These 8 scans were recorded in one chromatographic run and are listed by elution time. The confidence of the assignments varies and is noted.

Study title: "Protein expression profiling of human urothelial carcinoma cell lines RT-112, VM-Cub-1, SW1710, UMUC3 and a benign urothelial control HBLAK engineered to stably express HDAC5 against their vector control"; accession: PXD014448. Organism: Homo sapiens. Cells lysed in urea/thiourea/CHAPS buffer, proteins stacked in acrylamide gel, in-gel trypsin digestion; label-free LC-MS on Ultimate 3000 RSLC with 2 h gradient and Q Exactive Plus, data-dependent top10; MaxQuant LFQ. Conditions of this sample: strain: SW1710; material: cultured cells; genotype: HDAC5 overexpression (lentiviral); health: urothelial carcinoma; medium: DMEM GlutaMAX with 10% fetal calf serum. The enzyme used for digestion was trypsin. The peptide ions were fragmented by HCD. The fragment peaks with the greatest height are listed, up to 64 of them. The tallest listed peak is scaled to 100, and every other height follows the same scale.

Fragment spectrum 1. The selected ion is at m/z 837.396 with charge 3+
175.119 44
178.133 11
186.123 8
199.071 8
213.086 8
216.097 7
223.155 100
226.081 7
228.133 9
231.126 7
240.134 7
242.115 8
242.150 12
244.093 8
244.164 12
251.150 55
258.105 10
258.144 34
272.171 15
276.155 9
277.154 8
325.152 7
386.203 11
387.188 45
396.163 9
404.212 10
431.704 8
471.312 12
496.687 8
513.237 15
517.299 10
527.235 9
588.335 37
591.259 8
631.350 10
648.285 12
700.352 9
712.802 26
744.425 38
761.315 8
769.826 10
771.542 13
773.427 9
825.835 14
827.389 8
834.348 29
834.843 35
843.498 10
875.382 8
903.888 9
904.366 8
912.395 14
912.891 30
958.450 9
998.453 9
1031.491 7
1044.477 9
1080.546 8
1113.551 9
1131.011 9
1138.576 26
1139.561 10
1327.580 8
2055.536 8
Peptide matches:
#1 HIDC(+57.02)AH(+57.02)VYQNENEVGVAIQEK (0.65)
#2 HID(+57.02)C(+57.02)AHVYQNENEVGVAIQEK (0.10)
#3 other (0.25)
Identified fragments, assuming the first:
ion	m/z
NE-28 internal	216.097
a2	223.155
NE-18 internal	226.081
GVA internal	228.133
IQ internal	242.150
NE internal	244.093
b2	251.150
y2-18	258.144
y2	276.155
y3-18	386.203
y3-17	387.188
b6^2	396.163
y3	404.212
y4	517.299
b8^2	527.235
y5	588.335
b9^2	591.259
b10^2	648.285
b11^2	712.802
y7	744.425
b12-17^2	761.315
b12^2	769.826
b13-17^2	825.835
b13^2	834.348
b13^2 13C	834.843
y8	843.498
b14-17^2	875.382
b15-17^2	903.888
b15^2	912.395
b15^2 13C	912.891

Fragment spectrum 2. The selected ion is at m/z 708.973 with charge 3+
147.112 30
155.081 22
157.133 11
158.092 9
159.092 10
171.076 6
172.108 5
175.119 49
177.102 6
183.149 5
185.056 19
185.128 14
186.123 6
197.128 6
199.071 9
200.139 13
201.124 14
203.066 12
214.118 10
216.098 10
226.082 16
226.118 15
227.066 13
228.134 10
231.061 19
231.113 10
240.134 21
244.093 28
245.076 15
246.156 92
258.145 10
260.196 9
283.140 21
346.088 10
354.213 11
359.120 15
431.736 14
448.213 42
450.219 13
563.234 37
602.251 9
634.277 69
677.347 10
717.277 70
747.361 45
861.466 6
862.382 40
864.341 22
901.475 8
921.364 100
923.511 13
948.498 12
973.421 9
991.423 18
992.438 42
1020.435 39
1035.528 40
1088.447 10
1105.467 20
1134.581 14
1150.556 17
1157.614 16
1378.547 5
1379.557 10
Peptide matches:
#1 (+57.02)-GDRSEDFGVNEDLADSDAR (0.65)
#2 other (0.35)
Identified fragments:
ion	m/z
LA-28 internal	157.133
y1-17	158.092
y1	175.119
DS-18 internal	185.056
LA internal	185.128
VN-28 internal	186.123
DS internal	203.066
VN internal	214.118
y4-17^2	216.098
NE-18 internal	226.082
ED-18 internal	227.066
NE internal	244.093
ED internal	245.076
y2	246.156
NED internal	359.120
y4	448.213
y5	563.234
b5	602.251
y6	634.277
b6	717.277
y7	747.361
y8	862.382
b7	864.341
b8	921.364
y9-18	973.421
y9	991.423
a9	992.438
b9	1020.435
y10-17	1088.447
y10	1105.467
b12	1378.547

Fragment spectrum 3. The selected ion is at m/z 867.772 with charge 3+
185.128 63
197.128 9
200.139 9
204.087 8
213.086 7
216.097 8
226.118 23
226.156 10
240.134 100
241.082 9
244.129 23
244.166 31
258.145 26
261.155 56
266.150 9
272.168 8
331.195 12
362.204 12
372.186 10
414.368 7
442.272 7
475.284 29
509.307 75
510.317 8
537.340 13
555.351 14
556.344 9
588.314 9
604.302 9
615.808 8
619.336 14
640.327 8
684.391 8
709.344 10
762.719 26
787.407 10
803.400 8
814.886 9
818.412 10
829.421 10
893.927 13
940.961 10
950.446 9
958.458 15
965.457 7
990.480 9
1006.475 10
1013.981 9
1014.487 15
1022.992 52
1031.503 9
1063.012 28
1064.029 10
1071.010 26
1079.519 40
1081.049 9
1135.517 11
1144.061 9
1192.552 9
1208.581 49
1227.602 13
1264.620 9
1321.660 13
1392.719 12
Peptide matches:
#1 AIEKLEEEQHALFARDEDLTNK with an M+2 precursor (0.99)
Backbone bonds with an ion: 16 of 21
Organism: Homo sapiens
Order taken from the database: Q9-H10, F13-A14, R15-D16, E17-D18, N21-K22
Identified fragments:
ion	m/z
b2	185.128
TN internal	216.097
EK-18 internal	240.134
y2-17	244.129
EK internal	258.145
y2	261.155
y3	362.204
b4	442.272
y4	475.284
b5-18	537.340
b5	555.351
b10^2	604.302
b6	684.391
y19^3	762.719
y14^2	829.421
y15^2	893.927
b16^2	940.961
y16^2	958.458
y8	990.480
y17-18^2	1013.981
y17-17^2	1014.487
y17^2	1022.992
b18^2	1063.012
y18-17^2	1071.010
y18^2	1079.519
y10	1208.581
y21^2	1264.620
y11	1321.660
y12	1392.719

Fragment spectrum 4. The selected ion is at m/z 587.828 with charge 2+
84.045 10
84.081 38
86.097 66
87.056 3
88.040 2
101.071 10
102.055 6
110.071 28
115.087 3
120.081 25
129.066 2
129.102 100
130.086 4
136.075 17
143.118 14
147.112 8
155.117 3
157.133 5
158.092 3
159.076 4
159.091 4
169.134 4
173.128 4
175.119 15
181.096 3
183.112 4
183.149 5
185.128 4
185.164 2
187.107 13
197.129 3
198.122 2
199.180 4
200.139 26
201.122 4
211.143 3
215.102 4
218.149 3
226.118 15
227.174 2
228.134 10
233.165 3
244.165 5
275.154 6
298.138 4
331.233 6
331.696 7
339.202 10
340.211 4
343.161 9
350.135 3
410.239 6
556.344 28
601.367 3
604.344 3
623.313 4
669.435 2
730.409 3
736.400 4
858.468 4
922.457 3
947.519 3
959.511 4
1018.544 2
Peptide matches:
#1 (+57.02)-VADYIPQLAK (0.75)
#2 other (0.25)
Identified fragments:
ion	m/z
imm Q-17	84.045
imm K-17	84.081
imm L/I	86.097
imm D	88.040
imm Q	101.071
a1	129.102
y1-17	130.086
imm Y	136.075
y1	147.112
LA-28 internal	157.133
IP-28 internal	183.149
LA internal	185.128
PQ-28 internal	198.122
a2	200.139
y2-17	201.122
IP internal	211.143
y2	218.149
PQ internal	226.118
b2	228.134
y3	331.233
IPQ internal	339.202
b3	343.161
ADY internal	350.135
PQLA internal	410.239
y5	556.344
y8	947.519

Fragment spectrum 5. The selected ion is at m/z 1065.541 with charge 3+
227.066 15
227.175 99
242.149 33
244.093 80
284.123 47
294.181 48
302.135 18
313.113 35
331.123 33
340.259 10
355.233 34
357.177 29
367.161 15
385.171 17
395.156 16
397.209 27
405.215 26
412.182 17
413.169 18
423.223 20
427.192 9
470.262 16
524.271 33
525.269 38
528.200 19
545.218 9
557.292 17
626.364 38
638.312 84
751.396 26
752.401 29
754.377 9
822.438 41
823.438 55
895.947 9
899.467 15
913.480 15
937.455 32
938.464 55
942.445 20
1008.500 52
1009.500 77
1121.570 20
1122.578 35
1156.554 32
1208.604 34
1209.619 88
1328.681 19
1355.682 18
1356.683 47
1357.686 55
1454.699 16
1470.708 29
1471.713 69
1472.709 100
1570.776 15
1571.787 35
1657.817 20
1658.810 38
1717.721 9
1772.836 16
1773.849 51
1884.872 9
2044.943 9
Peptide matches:
#1 ADPIVGSLEPGIYAGYFDWKDC(+57.02)LPPTGVR with an M+1 precursor (0.85)
#2 other (0.15)
Backbone bonds with an ion: 7 of 28
Organism: Homo sapiens
Order taken from the database: A1-P3, V5-E9, P10-I12, Y13-D18, W19-D21, C22-L23, P24-R29
Identified fragments:
ion	m/z
b3	284.123
b4	397.209
y6	626.364
y8	899.467
y20^2	1156.554
y11	1328.681
y17	2044.943

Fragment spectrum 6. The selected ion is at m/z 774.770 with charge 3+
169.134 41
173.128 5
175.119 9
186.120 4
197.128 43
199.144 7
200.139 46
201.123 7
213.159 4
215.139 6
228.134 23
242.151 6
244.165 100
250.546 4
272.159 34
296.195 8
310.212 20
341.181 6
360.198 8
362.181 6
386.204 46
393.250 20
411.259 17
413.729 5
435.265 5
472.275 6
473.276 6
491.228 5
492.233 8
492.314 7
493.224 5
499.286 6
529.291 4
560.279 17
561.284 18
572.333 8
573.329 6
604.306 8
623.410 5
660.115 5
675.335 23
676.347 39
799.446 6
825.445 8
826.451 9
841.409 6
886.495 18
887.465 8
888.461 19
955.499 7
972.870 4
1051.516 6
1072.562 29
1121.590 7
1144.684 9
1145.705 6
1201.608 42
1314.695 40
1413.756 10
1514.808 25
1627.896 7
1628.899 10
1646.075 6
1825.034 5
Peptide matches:
#1 (+57.02)-TLNIPVLTVIEWSQVHFLR (0.55)
#2 other (0.45)
Identified fragments:
ion	m/z
PV-28 internal	169.134
TV-28 internal	173.128
y1	175.119
PV internal	197.128
LN-28 internal	200.139
TV internal	201.123
VL internal	213.159
LT internal	215.139
LN internal	228.134
a2	244.165
b2	272.159
IPV internal	310.212
b3	386.204
PVLT internal	411.259
y3	435.265
b4	499.286
y4	572.333
PVLTVI internal	623.410
y6	799.446
y7	886.495
y8	1072.562
y9	1201.608
y10	1314.695
y11	1413.756
y12	1514.808
y13	1627.896
y13 13C	1628.899

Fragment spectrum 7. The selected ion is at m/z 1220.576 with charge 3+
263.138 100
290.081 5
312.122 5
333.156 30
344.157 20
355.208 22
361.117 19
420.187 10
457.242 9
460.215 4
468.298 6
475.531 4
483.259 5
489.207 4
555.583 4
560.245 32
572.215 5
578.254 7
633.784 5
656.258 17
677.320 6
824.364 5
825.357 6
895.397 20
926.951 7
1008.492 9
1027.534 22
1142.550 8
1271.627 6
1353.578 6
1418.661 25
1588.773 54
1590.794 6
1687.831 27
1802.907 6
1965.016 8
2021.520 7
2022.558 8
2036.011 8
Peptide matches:
#1 (+57.02)-FQSSAVM(+15.99)ALQEAC(+57.02)EAYLVGLFEDTNLC(+57.02)AIHAK (0.40)
#2 other (0.60)
Identified fragments:
ion	m/z
C(+57.02)E internal	290.081
b2	333.156
y3	355.208
EAC(+57.02) internal	361.117
b3	420.187
y4	468.298
b4-18	489.207
b5-18	560.245
b5	578.254
b6	677.320
b7	824.364
b8	895.397
b9	1008.492
y9	1027.534
y10	1142.550
y11	1271.627
y12	1418.661
y14	1588.773
y15	1687.831

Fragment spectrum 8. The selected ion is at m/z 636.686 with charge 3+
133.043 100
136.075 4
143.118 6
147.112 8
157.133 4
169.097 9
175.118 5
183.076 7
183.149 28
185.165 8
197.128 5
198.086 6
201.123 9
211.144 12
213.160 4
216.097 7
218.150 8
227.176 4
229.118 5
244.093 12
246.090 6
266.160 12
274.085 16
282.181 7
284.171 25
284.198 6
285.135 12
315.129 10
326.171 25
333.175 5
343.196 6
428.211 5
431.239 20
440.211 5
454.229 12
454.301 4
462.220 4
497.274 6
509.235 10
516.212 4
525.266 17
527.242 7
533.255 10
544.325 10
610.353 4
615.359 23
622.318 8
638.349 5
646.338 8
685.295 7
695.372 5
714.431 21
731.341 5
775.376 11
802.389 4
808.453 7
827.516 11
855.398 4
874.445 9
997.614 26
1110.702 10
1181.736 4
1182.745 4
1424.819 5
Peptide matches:
#1 Q(-17.03)LSQSLLPAIVELAEDAK (0.35)
#2 QLSQ(-17.03)SLLPAIVELAEDAK (0.35)
#3 other (0.30)
Identified fragments, assuming the first:
ion	m/z
y1	147.112
a2	197.128
y2-17	201.123
y2	218.150
y3	333.175
b4	440.211
y4	462.220
b5-18	509.235
b5	527.242
y5	533.255
b6-18	622.318
y6	646.338
y7	775.376
y8	874.445